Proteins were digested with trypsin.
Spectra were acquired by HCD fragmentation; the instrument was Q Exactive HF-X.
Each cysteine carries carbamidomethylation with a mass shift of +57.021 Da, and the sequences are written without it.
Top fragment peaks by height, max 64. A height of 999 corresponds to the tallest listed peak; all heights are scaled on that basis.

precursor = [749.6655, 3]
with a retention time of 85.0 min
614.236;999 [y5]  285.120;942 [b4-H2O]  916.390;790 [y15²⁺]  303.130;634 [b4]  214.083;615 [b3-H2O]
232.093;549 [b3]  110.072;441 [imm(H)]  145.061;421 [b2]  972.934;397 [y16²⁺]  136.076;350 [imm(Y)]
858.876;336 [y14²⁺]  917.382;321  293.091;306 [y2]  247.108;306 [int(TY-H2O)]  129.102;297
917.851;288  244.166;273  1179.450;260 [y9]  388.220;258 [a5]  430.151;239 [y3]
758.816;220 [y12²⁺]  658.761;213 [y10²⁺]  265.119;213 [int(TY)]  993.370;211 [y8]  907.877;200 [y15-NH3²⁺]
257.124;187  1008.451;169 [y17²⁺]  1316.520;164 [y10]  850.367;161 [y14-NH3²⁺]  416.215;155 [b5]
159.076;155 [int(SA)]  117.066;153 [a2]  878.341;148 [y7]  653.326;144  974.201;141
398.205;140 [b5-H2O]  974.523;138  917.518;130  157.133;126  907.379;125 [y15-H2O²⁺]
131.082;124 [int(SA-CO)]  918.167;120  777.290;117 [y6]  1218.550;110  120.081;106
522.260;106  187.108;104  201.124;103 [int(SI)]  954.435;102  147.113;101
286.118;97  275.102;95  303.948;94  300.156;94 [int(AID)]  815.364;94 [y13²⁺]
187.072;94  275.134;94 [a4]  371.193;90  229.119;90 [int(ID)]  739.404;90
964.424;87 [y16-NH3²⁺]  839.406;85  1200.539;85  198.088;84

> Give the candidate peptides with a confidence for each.
SGSAIDSISLHWDTYPSHCN
How sure: secure, 99%
Runners-up: none in contention

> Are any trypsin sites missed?
No missed sites.

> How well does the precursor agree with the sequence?
Expected m/z 749.6639; deviation +2.1 ppm.

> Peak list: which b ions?
b2, b3, b4 and b5.